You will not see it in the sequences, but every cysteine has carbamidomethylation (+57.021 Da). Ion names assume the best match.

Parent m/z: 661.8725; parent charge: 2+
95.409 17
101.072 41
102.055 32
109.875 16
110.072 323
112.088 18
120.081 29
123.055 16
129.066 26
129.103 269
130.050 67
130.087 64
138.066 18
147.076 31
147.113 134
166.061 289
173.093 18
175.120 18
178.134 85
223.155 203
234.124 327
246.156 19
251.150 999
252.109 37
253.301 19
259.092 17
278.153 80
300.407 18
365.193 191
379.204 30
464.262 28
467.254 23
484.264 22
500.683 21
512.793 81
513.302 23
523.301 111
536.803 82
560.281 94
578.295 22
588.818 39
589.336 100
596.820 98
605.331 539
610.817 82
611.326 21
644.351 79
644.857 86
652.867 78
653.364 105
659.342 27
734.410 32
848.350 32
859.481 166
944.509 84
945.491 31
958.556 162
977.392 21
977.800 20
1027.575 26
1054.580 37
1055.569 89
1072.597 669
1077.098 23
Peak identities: y1 +K at 147.11; y2 +M at 278.15; y3 +T at 379.20; y5 +PL at 589.34; y7 +NR at 859.48; y8 +V at 958.56; y9 +N at 1072.60; y9^2 at 536.80; y10^2 +H at 605.33; b2 +LH at 251.15; b3 +N at 365.19; b4 +V at 464.26; b5 +N at 578.30; b6 +R at 734.41; b9^2 +PLT at 523.30; b10^2 +M at 588.82; y1-H2O at 129.10; y1-NH3 at 130.09; y9-H2O at 1054.58; y9-NH3 at 1055.57; y10-NH3^2 at 596.82; b9-H2O at 1027.58; a2 at 223.16; parent-H2O^2 at 652.87; parent-NH3^2 at 653.36; int HN at 252.11; int NVNR at 484.26; immonium H at 110.07; immonium R-NH3 at 112.09
Best hit: LHNVNRPLTMK
Conf.: 99%
Molecular formula: C57H99N19O15S
Monoisotopic mass: 1321.7289 Da
Mass error: +1.2 ppm
Intensity explained: 72%
Backbone bonds with an ion: 9 of 10
Source protein: Endothelial transcription factor GATA-2 (GATA2, P23769)
Organism: Homo sapiens
Neutral mass: 1321.730 Da
Order taken from the database: P7-L8

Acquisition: This one is from Homo sapiens. The sample: method: label-free. The proteins underwent trypsin digestion. Peptide fragmentation: HCD.